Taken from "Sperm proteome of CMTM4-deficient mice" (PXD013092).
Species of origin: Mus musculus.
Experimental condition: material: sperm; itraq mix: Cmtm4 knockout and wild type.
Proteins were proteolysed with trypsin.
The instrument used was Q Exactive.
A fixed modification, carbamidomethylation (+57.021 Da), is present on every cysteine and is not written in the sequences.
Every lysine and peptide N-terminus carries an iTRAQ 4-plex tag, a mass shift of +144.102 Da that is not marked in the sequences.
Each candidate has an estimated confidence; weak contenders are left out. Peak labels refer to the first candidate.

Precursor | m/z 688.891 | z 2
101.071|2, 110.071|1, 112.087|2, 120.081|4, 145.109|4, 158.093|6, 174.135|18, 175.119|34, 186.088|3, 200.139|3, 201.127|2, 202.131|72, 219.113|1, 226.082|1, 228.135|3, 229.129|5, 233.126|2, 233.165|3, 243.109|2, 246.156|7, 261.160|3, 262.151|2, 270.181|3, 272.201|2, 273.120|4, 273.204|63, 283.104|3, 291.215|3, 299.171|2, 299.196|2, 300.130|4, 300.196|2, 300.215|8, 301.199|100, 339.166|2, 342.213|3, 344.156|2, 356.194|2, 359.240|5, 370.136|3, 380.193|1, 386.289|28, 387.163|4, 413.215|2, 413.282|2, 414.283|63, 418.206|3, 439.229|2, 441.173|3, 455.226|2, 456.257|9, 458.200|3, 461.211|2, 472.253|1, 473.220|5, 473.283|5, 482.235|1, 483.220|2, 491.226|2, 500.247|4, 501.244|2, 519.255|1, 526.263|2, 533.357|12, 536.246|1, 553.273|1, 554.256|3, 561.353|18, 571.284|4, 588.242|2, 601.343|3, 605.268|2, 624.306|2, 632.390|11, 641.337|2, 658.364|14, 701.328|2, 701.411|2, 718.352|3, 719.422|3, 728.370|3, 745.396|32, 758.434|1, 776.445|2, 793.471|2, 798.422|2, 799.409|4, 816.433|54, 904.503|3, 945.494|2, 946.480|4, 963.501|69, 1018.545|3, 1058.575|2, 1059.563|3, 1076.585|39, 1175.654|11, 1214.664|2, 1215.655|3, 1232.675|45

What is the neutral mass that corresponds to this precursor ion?
Take the m/z, subtract 1.00728, multiply what remains by 2, and you get 1375.767 Da.

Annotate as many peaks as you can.
y1 = 175.119, y2 = 246.156, y3 = 359.240, y4 = 473.283, y5 = 601.343, y6 = 658.364, y7 = 745.396, y8 = 816.433, y9 = 963.501, y10 = 1076.585, y11 = 1175.654, b1 = 202.131, b2 = 301.199, b3 = 414.283, b4 = 561.353, b5 = 632.390, b6 = 719.422, b7 = 776.445, b8 = 904.503, b9 = 1018.545, y1-NH3 = 158.093, y2-NH3 = 229.129, y3-NH3 = 342.213, y4-NH3 = 456.257, y6-NH3 = 641.337, y7-NH3 = 728.370, y8-H2O = 798.422, y8-NH3 = 799.409, y9-H2O = 945.494, y9-NH3 = 946.480, y10-H2O = 1058.575, y10-NH3 = 1059.563, b6-H2O = 701.411, b7-H2O = 758.434, a1 = 174.135, a2 = 273.204, a3 = 386.289, a4 = 533.357, int(GQ) = 186.088, int(NL-CO) = 200.139, int(FA) = 219.113, int(NL) = 228.135, int(LF-CO) = 233.165, int(QN) = 243.109, int(LF) = 261.160, int(SGQ) = 273.120, int(NLA) = 299.171, int(GQN) = 300.130, int(ASGQ) = 344.156, int(QNL) = 356.194, int(SGQN) = 387.163, int(GQNL) = 413.215, Q immonium = 101.071, R-NH3 immonium = 112.087, F immonium = 120.081, tag ion = 145.109

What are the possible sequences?
GVLFASGQNLAR
Posterior probability: 99%
Other possibilities: n/a

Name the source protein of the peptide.
Cytosol aminopeptidase (Lap3, Q9CPY7), residues 189 to 200.

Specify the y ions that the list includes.
y1, y2, y3, y4, y5, y6, y7, y8, y9, y10 and y11.

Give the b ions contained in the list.
b1, b2, b3, b4, b5, b6, b7, b8 and b9.